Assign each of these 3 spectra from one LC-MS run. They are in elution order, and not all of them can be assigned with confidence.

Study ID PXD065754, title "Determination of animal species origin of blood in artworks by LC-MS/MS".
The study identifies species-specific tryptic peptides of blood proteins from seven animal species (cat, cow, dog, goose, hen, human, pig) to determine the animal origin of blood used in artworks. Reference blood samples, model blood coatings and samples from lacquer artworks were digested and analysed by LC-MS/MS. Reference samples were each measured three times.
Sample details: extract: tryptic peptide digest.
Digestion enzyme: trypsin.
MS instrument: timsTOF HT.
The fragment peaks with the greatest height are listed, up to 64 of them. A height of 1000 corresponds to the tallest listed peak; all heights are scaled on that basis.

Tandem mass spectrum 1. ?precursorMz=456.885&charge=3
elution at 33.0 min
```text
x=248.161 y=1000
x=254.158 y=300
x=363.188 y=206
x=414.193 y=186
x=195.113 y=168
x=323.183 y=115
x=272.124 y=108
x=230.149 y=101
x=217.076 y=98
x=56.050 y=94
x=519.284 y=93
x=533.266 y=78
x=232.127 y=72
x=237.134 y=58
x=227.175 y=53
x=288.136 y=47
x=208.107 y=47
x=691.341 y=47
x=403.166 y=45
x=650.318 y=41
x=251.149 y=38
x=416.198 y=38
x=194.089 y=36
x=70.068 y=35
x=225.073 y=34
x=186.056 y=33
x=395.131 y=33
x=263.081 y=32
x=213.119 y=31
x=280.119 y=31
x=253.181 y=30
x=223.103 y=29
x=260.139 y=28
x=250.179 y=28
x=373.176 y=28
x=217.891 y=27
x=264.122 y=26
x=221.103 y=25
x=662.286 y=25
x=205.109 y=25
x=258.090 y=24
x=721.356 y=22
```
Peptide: RPC(+57.02)FSAMGVDTK
Match confidence: confident, 99%
Other contenders: nothing close
Molecular formula: C57H93N17O18S2
Protein match: Albumin (LOC106041911, A0A8B9EC57)
Observed mass: 1367.633 Da
Order not shown by the fragments: R1-P2, F4-S5, G8-V9, T11-K12
Peaks accounted for: y2 +TK at 248.161 | y3 +D at 363.188 | y5 2+ +GV at 260.139 | y6 +M at 650.318 | y7 +A at 721.356 | b2 +RP at 254.158 | b3 +C(+57.02) at 414.193 | y2-H2O at 230.149 | b2-NH3 at 237.134 | int. PC(+57.02) at 258.090 | int. GVD at 272.124 | int. MGV at 288.136 | int. MGVD at 403.166

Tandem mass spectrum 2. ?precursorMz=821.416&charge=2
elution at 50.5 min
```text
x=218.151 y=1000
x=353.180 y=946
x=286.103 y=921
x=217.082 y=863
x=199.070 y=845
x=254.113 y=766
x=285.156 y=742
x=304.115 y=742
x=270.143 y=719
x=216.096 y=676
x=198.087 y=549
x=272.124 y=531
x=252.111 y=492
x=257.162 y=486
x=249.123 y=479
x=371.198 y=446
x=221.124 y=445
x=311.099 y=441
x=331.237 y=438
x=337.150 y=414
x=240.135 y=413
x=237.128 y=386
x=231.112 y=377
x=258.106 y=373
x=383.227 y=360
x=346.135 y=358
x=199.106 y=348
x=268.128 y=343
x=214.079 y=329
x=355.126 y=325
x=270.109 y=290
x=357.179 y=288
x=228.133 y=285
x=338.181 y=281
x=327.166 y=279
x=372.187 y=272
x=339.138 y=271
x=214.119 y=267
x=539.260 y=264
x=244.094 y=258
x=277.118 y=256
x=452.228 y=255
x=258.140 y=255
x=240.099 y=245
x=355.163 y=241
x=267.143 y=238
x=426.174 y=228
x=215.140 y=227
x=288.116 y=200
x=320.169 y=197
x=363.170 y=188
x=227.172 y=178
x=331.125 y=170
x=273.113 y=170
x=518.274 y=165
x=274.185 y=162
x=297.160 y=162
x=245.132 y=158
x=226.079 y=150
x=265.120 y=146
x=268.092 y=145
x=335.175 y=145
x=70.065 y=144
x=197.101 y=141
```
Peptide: no peptide assigned
Observed mass: 1640.817 Da

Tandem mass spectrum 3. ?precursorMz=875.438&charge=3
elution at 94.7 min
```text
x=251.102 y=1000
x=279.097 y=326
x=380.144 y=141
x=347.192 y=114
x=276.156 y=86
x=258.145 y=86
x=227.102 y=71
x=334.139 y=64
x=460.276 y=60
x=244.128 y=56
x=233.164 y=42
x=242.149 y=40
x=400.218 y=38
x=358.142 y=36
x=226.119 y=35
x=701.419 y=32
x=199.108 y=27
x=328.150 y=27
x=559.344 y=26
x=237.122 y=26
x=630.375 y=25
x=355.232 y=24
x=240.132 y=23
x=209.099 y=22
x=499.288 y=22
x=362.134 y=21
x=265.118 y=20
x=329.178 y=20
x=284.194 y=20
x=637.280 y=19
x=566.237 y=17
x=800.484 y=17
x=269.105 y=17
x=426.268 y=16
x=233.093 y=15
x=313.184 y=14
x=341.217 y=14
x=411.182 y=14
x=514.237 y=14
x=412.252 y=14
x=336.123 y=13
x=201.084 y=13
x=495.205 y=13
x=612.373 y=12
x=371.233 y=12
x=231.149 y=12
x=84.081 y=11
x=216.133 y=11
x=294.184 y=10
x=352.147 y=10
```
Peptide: DYTPEMHAAFDKFLSAVAAVLAEK
Match confidence: probable, 90%
Other contenders: nothing close
Molecular formula: C120H182N28O36S
Observed mass: 2623.292 Da
Order not shown by the fragments: D1-Y2, P4-A16, E23-K24
Peaks accounted for: y2 +EK at 276.156 | y3 +A at 347.192 | y4 +L at 460.276 | y5 +V at 559.344 | y6 +A at 630.375 | y7 +A at 701.419 | y8 +V at 800.484 | b2 +DY at 279.097 | b3 +T at 380.144 | y2-H2O at 258.145 | y3-H2O at 329.178 | y6-H2O at 612.373 | b3-H2O at 362.134 | a2 at 251.102 | a3 at 352.147 | int. TP at 199.108 | int. DK-CO at 216.133 | int. PE at 227.102 | int. YT-CO at 237.122 | int. AVA at 242.149 | int. DK at 244.128 | int. YT at 265.118 | int. MH at 269.105 | int. AVL at 284.194 | int. AVAA at 313.184 | int. TPE at 328.150 | int. AFD at 334.139 | int. VAAV at 341.217 | int. AAVL at 355.232 | int. PEM at 358.142 | int. MHAA at 411.182 | int. PEMHA at 566.237 | immonium K-NH3 at 84.081